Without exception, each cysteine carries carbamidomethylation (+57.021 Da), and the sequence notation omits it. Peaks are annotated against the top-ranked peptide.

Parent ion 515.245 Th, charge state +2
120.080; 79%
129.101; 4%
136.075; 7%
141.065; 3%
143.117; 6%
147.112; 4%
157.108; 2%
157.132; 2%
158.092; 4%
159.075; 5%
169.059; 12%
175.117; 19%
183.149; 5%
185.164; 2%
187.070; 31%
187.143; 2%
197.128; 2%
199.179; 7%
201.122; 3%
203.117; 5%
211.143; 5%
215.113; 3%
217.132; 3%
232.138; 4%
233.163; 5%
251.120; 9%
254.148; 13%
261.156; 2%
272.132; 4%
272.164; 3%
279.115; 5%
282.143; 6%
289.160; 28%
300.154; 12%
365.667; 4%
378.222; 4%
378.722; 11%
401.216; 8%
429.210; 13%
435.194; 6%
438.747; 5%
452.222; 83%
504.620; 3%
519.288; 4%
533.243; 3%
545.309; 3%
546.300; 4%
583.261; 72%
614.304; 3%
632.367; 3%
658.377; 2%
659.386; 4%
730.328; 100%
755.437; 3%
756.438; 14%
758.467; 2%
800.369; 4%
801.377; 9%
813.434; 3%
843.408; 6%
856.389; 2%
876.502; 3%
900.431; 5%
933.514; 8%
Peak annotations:
175.12,y(1)
232.14,y(2)
289.16,y(3)
452.22,y(4)
583.26,y(5)
730.33,y(6)
365.67,y(6)(2+)
843.41,y(7)
900.43,y(8)
187.07,b(2)
300.15,b(3)
157.11,y(1)-H2O
158.09,y(1)-NH3
215.11,y(2)-NH3
272.13,y(3)-NH3
435.19,y(4)-NH3
169.06,b(2)-H2O
282.14,b(3)-H2O
429.21,b(4)-H2O
159.08,a(2)
233.16,int(IF-CO)
251.12,int(FM-CO)
261.16,int(IF)
279.12,int(FM)
120.08,Imm-F
136.08,Imm-Y
Sequence: EGIFMYGGR
Confidence in the match: near certain, 99%
Chemical formula: C46H68N12O13S; Theoretical neutral mass: 1028.4750 Da; Intensity explained: 75%; Order not fixed by the main ion series: none

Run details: Enzymatic digestion was performed using trypsin. The mass spectrometer used was Orbitrap Exploris 480, with HCD as the fragmentation method.